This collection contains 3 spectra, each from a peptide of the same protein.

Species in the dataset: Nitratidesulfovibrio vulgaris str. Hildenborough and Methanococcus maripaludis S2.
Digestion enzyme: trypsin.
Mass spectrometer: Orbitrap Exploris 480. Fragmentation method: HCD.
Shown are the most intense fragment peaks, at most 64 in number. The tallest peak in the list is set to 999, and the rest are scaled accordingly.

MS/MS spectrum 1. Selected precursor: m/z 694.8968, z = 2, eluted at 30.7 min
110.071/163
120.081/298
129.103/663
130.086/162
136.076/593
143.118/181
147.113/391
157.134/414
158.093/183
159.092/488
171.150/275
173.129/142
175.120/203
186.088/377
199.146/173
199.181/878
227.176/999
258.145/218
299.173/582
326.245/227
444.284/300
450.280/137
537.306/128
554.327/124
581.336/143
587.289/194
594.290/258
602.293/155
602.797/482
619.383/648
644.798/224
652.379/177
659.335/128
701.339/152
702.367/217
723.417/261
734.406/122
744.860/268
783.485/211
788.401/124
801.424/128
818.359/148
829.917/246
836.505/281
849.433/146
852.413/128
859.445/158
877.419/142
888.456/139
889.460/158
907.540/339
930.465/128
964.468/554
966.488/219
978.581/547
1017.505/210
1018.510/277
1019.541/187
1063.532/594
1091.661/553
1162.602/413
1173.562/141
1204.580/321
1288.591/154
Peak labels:
  147.113 y(1) +K
  619.383 y(5)
  734.406 y(6) +D
  849.433 y(7) +D
  964.468 y(8) +D
  1063.532 y(9) +V
  1162.602 y(10) +V
  227.176 b(2) +IL
  326.245 b(3) +V
  129.103 y(1)-H2O
  130.086 y(1)-NH3
  199.181 a(2)
  136.076 Y immonium
Call: ILVVDDDPYIVK
Match probability: 90%
Close rivals: none found
Likely interfering peptide: ELKEVGLSYVGISLDGGEEVHDKFR, 4+, precursor 694.86. Ions: y(1) 175.120, y(5) 702.367, b(9) 1019.541, y(10) 1173.562, y(11) 1288.591

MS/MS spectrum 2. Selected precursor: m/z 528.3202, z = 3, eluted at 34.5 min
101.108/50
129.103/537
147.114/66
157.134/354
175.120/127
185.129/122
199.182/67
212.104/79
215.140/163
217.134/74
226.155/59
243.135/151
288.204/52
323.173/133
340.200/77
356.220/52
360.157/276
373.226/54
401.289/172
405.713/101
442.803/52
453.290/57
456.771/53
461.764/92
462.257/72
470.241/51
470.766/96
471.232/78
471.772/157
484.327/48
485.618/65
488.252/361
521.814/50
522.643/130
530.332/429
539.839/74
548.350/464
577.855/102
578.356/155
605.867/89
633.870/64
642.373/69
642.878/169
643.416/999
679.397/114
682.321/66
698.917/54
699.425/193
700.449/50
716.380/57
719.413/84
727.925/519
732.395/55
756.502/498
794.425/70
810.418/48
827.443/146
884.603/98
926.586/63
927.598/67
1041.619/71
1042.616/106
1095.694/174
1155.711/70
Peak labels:
  175.120 y(1) +R
  288.204 y(2) +I
  401.289 y(3) +I
  530.332 y(4) +E
  643.416 y(5) +L
  756.502 y(6) +L
  884.603 y(7) +K
  442.803 y(7)(2+)
  1095.694 y(9) +PN
  548.350 y(9)(2+)
  605.867 y(10)(2+) +D
  679.397 y(11)(2+) +F
  727.925 y(12)(2+) +P
  485.618 y(12)(3+)
  226.155 b(2) +KP
  373.226 b(3) +F
  488.252 b(4) +D
  827.443 b(7) +PNK
  470.766 b(8)(2+) +L
  539.839 y(9)-NH3(2+)
  719.413 y(12)-NH3(2+)
  470.241 b(4)-H2O
  682.321 b(6)-NH3
  810.418 b(7)-NH3
  405.713 b(7)-NH3(2+)
  461.764 b(8)-H2O(2+)
  462.257 b(8)-NH3(2+)
  101.108 a(1)
  522.643 p-NH3(3+)
  212.104 int. PN
  215.140 int. LE-CO
  243.135 int. LE
  340.200 int. PNK
  356.220 int. LLE
  360.157 int. PFD
Call: KPFDPNKLLEIIR
Match probability: 99%
Close rivals: none found

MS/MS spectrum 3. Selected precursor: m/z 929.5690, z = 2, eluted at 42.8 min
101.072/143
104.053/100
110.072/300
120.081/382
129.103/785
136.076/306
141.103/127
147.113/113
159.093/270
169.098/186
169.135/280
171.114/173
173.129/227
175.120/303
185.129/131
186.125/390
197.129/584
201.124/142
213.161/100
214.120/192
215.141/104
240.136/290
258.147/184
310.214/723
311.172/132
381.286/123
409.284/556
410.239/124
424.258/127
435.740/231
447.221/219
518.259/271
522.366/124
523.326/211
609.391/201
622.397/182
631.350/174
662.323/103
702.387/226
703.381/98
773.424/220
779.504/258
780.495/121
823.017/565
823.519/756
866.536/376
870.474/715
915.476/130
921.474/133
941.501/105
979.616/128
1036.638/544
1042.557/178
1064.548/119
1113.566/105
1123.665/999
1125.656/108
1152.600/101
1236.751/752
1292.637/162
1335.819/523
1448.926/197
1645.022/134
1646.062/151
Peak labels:
  175.120 y(1) +R
  609.391 y(5)
  779.504 y(7) +GI
  866.536 y(8) +S
  979.616 y(9) +L
  1036.638 y(10) +G
  1123.665 y(11) +S
  1236.751 y(12) +I
  1335.819 y(13) +V
  1448.926 y(14) +I
  1645.022 y(16) +PV
  823.017 y(16)(2+)
  214.120 b(2) +NV
  311.172 b(3) +P
  410.239 b(4) +V
  523.326 b(5) +I
  622.397 b(6) +V
  186.125 a(2)
  240.136 int. ISG-H2O
  258.147 int. ISG
  310.214 int. PVI
  409.284 int. VPVI
  522.366 int. PVIVI
  110.072 H immonium
  823.519 y(16)(2+) iso1
Call: NVPVIVISGLSGIHLAIR
Match probability: 99%
Close rivals: none found

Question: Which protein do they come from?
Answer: DNA-binding response regulator (DVU_0259, Q72FF5, Nitratidesulfovibrio vulgaris).

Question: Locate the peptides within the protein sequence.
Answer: ILVVDDDPYIVK (5-16), NVPVIVISGLSGIHLAIR (76-93), KPFDPNKLLEIIR (101-113).

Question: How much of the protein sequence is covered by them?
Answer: 43 of 129 residues covered (33%).